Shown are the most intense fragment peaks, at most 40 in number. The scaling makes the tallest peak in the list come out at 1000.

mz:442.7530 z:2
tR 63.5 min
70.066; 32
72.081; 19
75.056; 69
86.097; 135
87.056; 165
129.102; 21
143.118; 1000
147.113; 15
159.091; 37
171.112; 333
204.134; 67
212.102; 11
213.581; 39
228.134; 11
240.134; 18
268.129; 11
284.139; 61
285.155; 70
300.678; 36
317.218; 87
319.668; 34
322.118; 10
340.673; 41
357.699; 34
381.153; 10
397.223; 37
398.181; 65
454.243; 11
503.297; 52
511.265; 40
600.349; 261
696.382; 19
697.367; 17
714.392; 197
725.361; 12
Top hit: GINPWIGK
Confidence in the match: near certain
Mods: none
Molecular formula: C42H65N11O10
Backbone bonds with an ion: 6 of 7
Protein match: Heat shock 70kDa protein 4 (CNAG_06208, J9W2T4)
Protein positions: 458-465
Species: Cryptococcus neoformans
Precursor neutral mass: 883.491 Da
Peak labels: a2 = 143.118; b2 = 171.112; y5 = 600.349; y6 = 714.392; imm. N = 87.056; imm. L/I = 86.097; y3 = 317.218; b3 = 285.155; y2 = 204.134; int NPW = 398.181; int PW = 284.139; y4 = 503.297; int INPW = 511.265; imm. W = 159.091; int PWI = 397.223; y5^2+ = 300.678; y6^2+ = 357.699; imm. P = 70.066; y1-H2O = 129.102; y6-NH3 = 697.367; y1 = 147.113; int IN = 228.134; int NP = 212.102; b3-NH3 = 268.129; int PWIG = 454.243

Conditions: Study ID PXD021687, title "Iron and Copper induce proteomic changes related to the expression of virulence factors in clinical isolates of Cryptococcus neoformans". This one is from Cryptococcus neoformans VNI. The study asks how combined iron and copper exposure changes the cytoplasmic proteome of two clinical isolates of Cryptococcus neoformans var. grubii VNI with high and low pathogenicity. Each isolate was grown in minimal medium with or without 50 µM iron plus 500 µM copper, in four biological replicates, and the conditions were compared by label-free quantitative proteomics. Conditions of this sample: strain: clinical isolate 2807 (VNI); material: cytoplasmic protein extract of yeast cells; medium: minimal medium. The peptides result from digestion with trypsin. Data acquired on Q Exactive HF.